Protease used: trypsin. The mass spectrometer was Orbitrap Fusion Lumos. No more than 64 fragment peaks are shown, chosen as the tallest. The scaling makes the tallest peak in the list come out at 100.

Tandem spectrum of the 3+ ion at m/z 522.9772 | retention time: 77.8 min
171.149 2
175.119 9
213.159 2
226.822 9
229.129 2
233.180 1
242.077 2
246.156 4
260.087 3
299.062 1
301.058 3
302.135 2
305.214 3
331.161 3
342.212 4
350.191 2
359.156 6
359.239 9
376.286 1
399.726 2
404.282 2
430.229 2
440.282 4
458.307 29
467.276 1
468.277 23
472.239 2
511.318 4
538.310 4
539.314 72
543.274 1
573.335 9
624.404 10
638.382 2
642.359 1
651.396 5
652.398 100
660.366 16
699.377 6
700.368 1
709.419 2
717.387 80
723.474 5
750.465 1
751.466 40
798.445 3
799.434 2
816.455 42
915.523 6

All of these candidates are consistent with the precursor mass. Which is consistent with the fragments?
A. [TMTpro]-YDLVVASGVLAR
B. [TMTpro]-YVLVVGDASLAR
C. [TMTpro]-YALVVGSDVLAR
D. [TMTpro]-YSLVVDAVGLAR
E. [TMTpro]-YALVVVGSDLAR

Which one? C, [TMTpro]-YALVVGSDVLAR. Ion types: b and y; matched: 5 for A, 4 for B, 13 for C, 4 for D and 10 for E.

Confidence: confident, 99%
Explained peaks: 175.119 [y1], 213.159 [int LV], 229.129 [y2-17], 242.077 [int GSD-18], 246.156 [y2], 260.087 [int GSD], 302.135 [int SDV], 305.214 [intact tag], 342.212 [y3-17], 350.191 [y7-18^2], 359.156 [int VGSD], 359.239 [y3], 399.726 [y8-18^2], 440.282 [a1], 458.307 [y4], 468.277 [b1], 511.318 [a2], 539.314 [b2], 573.335 [y5], 624.404 [a3], 642.359 [y6-18], 652.398 [b3], 660.366 [y6], 699.377 [y7-18], 700.368 [y7-17], 717.387 [y7], 723.474 [a4], 751.466 [b4], 798.445 [y8-18], 799.434 [y8-17], 816.455 [y8], 915.523 [y9]